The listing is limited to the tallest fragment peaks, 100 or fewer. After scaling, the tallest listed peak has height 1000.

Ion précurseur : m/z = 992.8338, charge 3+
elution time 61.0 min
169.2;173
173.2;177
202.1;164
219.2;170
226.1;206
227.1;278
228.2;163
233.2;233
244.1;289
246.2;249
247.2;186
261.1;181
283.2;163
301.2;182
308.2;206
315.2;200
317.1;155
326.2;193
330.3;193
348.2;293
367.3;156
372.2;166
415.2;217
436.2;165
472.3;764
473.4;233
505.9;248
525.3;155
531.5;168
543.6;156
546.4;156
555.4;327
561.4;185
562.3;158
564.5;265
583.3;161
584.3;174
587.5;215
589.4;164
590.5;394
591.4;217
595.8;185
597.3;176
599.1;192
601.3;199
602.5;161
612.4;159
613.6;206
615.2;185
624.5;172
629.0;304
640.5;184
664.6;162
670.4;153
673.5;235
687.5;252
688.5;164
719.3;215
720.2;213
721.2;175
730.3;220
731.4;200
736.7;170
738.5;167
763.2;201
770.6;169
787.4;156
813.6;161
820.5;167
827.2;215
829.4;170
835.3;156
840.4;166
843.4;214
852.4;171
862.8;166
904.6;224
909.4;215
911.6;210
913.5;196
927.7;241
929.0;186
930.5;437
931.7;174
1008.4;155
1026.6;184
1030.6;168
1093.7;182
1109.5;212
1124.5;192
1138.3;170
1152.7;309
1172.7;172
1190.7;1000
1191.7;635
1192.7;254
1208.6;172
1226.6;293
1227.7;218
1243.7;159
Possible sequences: {"VAHDSSKDSVTVFVSNLPYSIEEPEVK": "firm, 99%"}
PTMs: none | Calculated monoisotopic mass: 2975.4764 Da | Error: +1.1 ppm | Backbone bonds with an ion: 14 of 26 | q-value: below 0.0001 | Protein: Spliceosome associated factor 3, U4/U6 recycling protein (Sart3, Q9JLI8) | Location: 695-721 | Taxon: Mus musculus
Ion assignments:
y(10)+: 1190.7
y(4)+: 472.3
y(10)+ isotope: 1191.7
y(8)+: 930.5
b(18)+++: 629.0
b(12)+: 1226.6
b(11)++: 564.5
b(13)++: 687.5
y(2)+: 246.2
y(4)+ isotope: 473.4
y(6)+: 730.3
b(12)+ isotope: 1227.7
b(11)-H2O+: 1109.5
b(3)+: 308.2
y(5)+: 601.3
y(8)-NH3+: 913.5
b(10)+: 1026.6
y(9)+: 1093.7
b(6)+: 597.3
y(8)+ isotope: 931.7
y(5)-NH3+: 584.3
b(12)-H2O+: 1208.6
b(8)+: 840.4

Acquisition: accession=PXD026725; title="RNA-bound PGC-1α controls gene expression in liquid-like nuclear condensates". This one is from Mus musculus. The study asks how the C-terminal domain of the transcriptional coactivator PGC-1α binds RNA and assembles protein complexes in muscle cells. Recombinant His-tagged PGC-1α CTD was used to pull down interacting proteins from C2C12 myotube nuclear extracts, with or without RNase treatment, against no-bait controls; TMT proteomics was also performed. Protease for the digest: trypsin. Low-resolution MS/MS; allow 0.5 m/z on fragment masses.